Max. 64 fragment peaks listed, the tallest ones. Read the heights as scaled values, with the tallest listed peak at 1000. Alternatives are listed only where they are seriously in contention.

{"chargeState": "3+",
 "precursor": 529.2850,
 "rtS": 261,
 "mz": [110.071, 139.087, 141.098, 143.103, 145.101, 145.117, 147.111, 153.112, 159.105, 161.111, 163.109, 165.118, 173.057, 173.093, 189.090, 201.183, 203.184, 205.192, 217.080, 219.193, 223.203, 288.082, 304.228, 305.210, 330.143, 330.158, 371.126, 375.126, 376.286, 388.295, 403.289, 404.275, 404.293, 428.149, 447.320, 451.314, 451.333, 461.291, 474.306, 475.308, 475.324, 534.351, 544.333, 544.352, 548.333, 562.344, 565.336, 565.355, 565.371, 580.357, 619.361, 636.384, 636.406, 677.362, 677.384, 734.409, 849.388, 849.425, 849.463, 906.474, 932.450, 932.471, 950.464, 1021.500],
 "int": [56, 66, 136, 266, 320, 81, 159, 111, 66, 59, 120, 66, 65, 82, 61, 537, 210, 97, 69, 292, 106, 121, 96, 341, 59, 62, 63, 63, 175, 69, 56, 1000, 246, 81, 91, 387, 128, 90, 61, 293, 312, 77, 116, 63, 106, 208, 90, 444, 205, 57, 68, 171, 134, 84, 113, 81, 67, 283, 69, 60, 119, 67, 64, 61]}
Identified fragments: int. N(+0.98)GD (288.082) | cleaved tag (305.210) | a1 (376.286) | b1 (404.275) | a2 (447.320) | y1 (451.314) | b2 (475.324) | a3 (534.351) | b3-H2O (544.333) | y2-NH3 (548.333) | b3 (562.344) | y2 (565.355) | y3-NH3 (619.361) | y3 (636.406) | b4 (677.384) | b5 (734.409) | b6 (849.425) | b7-H2O (932.471) | b7 (950.464) | b8 (1021.500)
ID: (+304.21)-VASN(+0.98)GDTANK(+304.21)
Est. probability: 95%
Formula: C52[13C]14H112N18[15N]2O24
Theoretical neutral mass: 1584.8569 Da
Mass error: -14.9 ppm
Intensity explained: 44%
Backbone bonds with an ion: 9 of 9
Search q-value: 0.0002
Measured neutral mass: 1584.833 Da
Order not fixed by the main ion series: none

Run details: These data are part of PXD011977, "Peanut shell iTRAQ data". Sample species: Arachis hypogaea. Experimental condition: run type: fraction series; material: shell; extract: high-pH reversed-phase peptide fraction; itraq channels: mixed treatment conditions. For digestion, trypsin was used. What were the spectra measured on? TripleTOF 5600.